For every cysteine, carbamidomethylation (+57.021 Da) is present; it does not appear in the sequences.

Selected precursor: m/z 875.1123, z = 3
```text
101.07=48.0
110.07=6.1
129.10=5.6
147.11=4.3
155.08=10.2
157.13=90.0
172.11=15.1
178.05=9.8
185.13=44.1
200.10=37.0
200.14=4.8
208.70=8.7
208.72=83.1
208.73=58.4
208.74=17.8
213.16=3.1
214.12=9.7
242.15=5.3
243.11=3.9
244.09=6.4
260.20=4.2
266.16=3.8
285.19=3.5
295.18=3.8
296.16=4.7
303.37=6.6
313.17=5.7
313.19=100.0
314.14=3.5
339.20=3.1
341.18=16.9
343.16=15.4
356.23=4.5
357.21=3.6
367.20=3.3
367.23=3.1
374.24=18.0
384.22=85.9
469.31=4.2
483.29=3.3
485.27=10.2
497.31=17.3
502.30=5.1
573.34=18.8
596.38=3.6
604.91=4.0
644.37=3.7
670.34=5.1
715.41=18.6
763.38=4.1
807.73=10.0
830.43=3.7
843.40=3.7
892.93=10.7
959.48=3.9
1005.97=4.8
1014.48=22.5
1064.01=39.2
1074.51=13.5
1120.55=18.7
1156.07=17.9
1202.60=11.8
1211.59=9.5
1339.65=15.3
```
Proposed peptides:
- AIQAIVNEVCSVHKDEDAAAQNIK | 0.99
Molecular formula: C110H183N33O39S
Theoretical neutral mass: 2622.3072 Da
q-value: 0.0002
Neutral mass: 2622.315 Da
Order not fixed by the main ion series: A1-I2, N7-E8, S11-V12
What each peak is: 313.19: b3 | 157.13: a2 | 384.22: b4 | 101.07: Imm-Q | 185.13: b2 | 1064.01: y19++ | 200.10: internal QA | 1014.48: y18++ | 573.34: y5 | 1120.55: y20++ | 715.41: y7 | 374.24: y3 | 1156.07: y21++ | 497.31: b5 | 343.16: internal VNE | 1339.65: y12 | 172.11: internal QA-CO | 1074.51: y10 | 1202.60: y11 | 892.93: y16++ | 485.27: y4-NH3 | 214.12: internal VN | 1211.59: y22-NH3++ | 244.09: internal NE | 110.07: Imm-H | 129.10: y1-H2O | 242.15: internal IQ | 502.30: y4 | 670.34: y12++ | 1005.97: y18-NH3++ | 296.16: b3-NH3 | 356.23: y3-H2O | 147.11: y1 | 260.20: y2 | 469.31: a5 | 763.38: y14++ | 959.48: y9 | 243.11: internal QN | 295.18: b3-H2O | 266.16: internal HK | 644.37: y6 | 830.43: y8 | 843.40: y15++ | 357.21: y3-NH3 | 596.38: b6 | 314.14: internal AQN | 285.19: a3 | 367.20: b4-NH3 | 213.16: internal IV

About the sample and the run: Species: Macrostomum lignano. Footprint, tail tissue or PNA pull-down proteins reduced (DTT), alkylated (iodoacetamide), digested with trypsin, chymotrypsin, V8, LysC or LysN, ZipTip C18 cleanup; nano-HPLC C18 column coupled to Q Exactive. Experimental condition: strain: DV1; material: tail tissue; extract: deglycosylated. The enzyme used for digestion was trypsin. Fragmentation: HCD; instrument: Q Exactive.